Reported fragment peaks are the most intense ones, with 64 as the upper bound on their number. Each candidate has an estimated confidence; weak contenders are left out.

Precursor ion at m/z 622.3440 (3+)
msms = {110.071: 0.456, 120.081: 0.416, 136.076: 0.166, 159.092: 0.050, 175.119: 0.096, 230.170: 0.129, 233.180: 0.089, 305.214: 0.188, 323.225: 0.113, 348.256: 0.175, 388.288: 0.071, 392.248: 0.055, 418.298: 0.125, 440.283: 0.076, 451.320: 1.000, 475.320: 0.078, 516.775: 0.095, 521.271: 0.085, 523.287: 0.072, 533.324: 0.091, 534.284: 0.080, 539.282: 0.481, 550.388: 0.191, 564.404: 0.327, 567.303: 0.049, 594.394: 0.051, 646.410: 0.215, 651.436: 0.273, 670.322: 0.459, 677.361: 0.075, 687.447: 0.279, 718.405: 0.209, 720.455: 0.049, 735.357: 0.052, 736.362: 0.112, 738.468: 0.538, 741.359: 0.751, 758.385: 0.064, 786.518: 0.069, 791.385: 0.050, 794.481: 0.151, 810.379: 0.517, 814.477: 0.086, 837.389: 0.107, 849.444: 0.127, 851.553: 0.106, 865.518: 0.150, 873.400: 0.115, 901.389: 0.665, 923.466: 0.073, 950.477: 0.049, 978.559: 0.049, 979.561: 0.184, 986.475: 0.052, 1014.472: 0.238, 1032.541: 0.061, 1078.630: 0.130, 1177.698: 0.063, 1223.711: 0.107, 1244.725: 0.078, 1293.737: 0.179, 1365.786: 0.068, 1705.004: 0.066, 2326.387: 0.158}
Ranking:
- (tmtpro)-SM(ox)MAC(cam)LLSSLK(tmtpro): near certain, 98%
Elemental formula: C67[13C]14H143N15[15N]4O23S3
Theoretical neutral mass: 1864.0117 Da
Precursor error: -0.8 ppm
Share of listed intensity explained: 49%
Cleavages seen: 10 of 10
Observed mass: 1864.010 Da
Interpreted peaks: 305.214 tag ion | 392.248 b1 | 451.320 y1 | 521.271 b2-18 | 539.282 b2 | 564.404 y2 | 651.436 y3 | 670.322 b3 | 677.361 b4-64 | 720.455 y4-18 | 738.468 y4 | 741.359 b4 | 837.389 b5-64 | 851.553 y5 | 873.400 a5 | 901.389 b5 | 950.477 b6-64 | 986.475 a6 | 1014.472 b6 | 1177.698 y8-18
Likely co-fragmented peptide: (tmtpro)-LDLFANVVHVK(tmtpro) [z=3] - 533.324 b2 | 550.388 y2 | 646.410 b3 | 687.447 y3 | 786.518 y4 | 978.559 b6

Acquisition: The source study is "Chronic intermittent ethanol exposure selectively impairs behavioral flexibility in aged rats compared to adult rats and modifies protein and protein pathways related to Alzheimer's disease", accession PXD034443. The biological source of the sample is Rattus norvegicus. Experimental condition: material: hippocampus; time: aged (70 weeks old at start); tmt mix: ethanol gavage and water gavage rats; fraction: 21. Digestion: trypsin. Spectrometer: Q Exactive HF.